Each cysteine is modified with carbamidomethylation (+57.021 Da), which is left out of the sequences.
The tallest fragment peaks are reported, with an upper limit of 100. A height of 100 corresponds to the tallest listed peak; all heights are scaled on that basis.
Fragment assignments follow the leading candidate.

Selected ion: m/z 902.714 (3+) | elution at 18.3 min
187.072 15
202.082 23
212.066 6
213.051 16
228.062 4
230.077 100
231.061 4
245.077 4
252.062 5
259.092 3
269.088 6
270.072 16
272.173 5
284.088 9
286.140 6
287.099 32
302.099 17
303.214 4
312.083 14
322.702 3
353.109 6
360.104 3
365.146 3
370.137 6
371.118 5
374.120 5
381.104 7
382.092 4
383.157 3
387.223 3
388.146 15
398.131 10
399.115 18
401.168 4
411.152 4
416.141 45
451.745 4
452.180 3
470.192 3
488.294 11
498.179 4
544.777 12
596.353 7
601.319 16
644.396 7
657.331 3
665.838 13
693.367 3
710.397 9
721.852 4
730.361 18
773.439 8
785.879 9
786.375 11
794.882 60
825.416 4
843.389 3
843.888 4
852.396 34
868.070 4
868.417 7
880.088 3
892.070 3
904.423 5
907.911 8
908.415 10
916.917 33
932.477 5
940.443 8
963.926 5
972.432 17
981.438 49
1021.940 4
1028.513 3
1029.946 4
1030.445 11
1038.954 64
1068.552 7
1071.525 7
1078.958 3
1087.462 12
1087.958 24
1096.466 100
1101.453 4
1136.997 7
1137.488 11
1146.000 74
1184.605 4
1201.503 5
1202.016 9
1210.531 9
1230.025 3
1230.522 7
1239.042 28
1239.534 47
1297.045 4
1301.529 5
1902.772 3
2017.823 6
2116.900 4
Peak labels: {"303.21": "y2", "488.29": "y4", "644.40": "y5", "322.70": "y5(2+)", "773.44": "y6", "387.22": "y6(2+)", "451.75": "y7(2+)", "544.78": "y9(2+)", "601.32": "y10(2+)", "665.84": "y11(2+)", "730.36": "y12(2+)", "794.88": "y13(2+)", "852.40": "y14(2+)", "916.92": "y15(2+)", "981.44": "y16(2+)", "1038.95": "y17(2+)", "1096.47": "y18(2+)", "1146.00": "y19(2+)", "1210.53": "y20(2+)", "1239.04": "y21(2+)", "230.08": "b2", "287.10": "b3", "416.14": "b4", "1071.53": "y9-17", "1184.61": "y10-17", "657.33": "y11-17(2+)", "721.85": "y12-17(2+)", "785.88": "y13-18(2+)", "786.38": "y13-17(2+)", "843.39": "y14-18(2+)", "843.89": "y14-17(2+)", "907.91": "y15-18(2+)", "972.43": "y16-18(2+)", "1029.95": "y17-18(2+)", "1030.45": "y17-17(2+)", "1087.46": "y18-18(2+)", "1087.96": "y18-17(2+)", "1137.00": "y19-18(2+)", "1137.49": "y19-17(2+)", "1202.02": "y20-17(2+)", "1230.03": "y21-18(2+)", "1230.52": "y21-17(2+)", "212.07": "b2-18", "213.05": "b2-17", "269.09": "b3-18", "270.07": "b3-17", "398.13": "b4-18", "399.12": "b4-17", "498.18": "b5-17", "202.08": "a2", "388.15": "a4", "187.07": "int. GE", "231.06": "int. DD", "245.08": "int. DE", "259.09": "int. EE", "284.09": "int. DGE-18", "286.14": "int. GEV", "302.10": "int. DGE", "360.10": "int. DDE", "374.12": "int. DEE", "401.17": "int. DGEV", "908.42": "y15-18(2+) iso1", "1239.53": "y21(2+) iso1"}
Top hit: NDGEVDDEEDEEELGEEERGQKR
Assignment confidence: 0.99
Modifications: none
Calculated monoisotopic mass: 2705.1172 Da
Share of listed intensity explained: 86%
Bonds covered: 18 of 22
Source protein: Acidic leucine-rich nuclear phosphoprotein 32 family member A (ANP32A, P39687)
Organism: Homo sapiens

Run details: The sample comes from Homo sapiens. The sample: material: lung tissue; clinical group: lung squamous cell carcinoma tumor; method: label-free LC-MS/MS, Q Exactive, basic reversed-phase fractionation; fraction: bRPLC fraction 04. The data were collected using HCD fragmentation.